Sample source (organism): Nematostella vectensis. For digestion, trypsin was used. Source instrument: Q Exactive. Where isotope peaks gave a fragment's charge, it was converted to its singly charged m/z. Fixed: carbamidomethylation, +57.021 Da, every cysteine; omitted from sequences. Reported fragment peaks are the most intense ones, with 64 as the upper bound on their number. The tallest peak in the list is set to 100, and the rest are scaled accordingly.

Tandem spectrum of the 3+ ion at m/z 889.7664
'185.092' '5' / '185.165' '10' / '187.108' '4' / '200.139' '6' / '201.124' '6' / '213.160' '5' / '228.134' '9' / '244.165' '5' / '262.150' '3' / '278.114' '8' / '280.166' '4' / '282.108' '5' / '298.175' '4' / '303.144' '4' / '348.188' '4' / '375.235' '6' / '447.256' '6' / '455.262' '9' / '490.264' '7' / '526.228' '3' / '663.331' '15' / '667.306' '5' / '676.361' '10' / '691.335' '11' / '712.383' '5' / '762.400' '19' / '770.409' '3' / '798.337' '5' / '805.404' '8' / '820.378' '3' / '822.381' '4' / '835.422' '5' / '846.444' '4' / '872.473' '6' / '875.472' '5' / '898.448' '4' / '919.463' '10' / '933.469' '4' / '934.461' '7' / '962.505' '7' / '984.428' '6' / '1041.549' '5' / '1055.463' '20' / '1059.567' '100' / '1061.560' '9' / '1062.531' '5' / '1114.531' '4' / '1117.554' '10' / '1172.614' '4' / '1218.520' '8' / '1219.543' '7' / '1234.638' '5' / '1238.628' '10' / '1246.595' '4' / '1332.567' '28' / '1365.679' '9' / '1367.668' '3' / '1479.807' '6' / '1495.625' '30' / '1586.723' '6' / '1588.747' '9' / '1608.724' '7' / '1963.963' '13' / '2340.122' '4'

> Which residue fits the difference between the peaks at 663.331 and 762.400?
The gap equals 99.069 and corresponds to valine (V), which has a residue mass of 99.068.

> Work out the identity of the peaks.
348.188 [y3 +NSK], 447.256 [y4 +V], 663.331 [y6 +SE], 762.400 [y7 +V], 875.472 [y8 +I], 962.505 [y9 +S], 1059.567 [y10 +P], 667.306 [b6], 798.337 [b7 +M], 984.428 [b8 +W], 1055.463 [b9 +A], 1218.520 [b10 +Y], 1332.567 [b11 +N], 1495.625 [b12 +Y], 1608.724 [b13 +L], 1041.549 [y10-H2O], 1117.554 [y19-NH3^2], 187.108 [a2], 185.092 [internal PS], 185.165 [internal IV-CO], 201.124 [internal SL], 213.160 [internal IV], 278.114 [internal YN], 280.166 [internal LPS-H2O], 298.175 [internal LPS]

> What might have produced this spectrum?
DVDSLHMWAYNYLPSIVSEVNSK (almost certain)

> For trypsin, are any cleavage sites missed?
No missed sites.

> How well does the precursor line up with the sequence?
Calculated m/z: 889.7635; error: +3.3 ppm.

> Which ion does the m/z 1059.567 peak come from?
That's y10 at m/z 1059.567, in other words the last 10 residues (PSIVSEVNSK), charge 1+.